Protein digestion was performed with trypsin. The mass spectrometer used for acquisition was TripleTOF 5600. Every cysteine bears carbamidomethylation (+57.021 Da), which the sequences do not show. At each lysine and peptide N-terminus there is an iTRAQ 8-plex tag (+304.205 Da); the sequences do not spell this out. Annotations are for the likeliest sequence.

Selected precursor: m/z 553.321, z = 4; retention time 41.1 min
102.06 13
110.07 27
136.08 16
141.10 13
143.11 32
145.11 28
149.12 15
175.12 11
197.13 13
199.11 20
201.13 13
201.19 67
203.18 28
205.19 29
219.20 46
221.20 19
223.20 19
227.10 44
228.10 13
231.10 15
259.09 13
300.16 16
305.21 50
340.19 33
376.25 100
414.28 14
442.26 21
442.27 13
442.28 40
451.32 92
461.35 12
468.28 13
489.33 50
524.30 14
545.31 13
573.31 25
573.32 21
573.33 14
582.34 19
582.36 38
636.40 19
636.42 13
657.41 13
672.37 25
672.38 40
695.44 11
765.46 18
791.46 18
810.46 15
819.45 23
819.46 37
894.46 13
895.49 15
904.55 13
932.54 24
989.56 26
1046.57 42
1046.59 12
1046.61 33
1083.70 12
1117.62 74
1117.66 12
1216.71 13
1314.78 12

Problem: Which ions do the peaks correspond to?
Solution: y1 = 451.32 | b8 = 1117.62 | cleaved tag = 305.21 | b7 = 1046.57 | b3 = 672.38 | y2 = 582.36 | immonium H = 110.07 | b6 = 989.56 | b2 = 573.31 | b5 = 932.54 | b4 = 819.45 | a4 = 791.46 | internal LAD = 300.16 | y4 = 810.46 | a1 = 414.28 | a2 = 545.31 | b1 = 442.27 | b9 = 1216.71 | y3 = 695.44

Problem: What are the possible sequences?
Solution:
  HMVFLGGAVLADIMK (firm, 99%)

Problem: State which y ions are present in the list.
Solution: y1, y2, y3 and y4.

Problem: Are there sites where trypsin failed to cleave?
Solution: No missed cleavages.

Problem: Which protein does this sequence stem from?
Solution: Actin-related protein 2 (CORO2B, A0ABI7XA77), residues 407 to 421.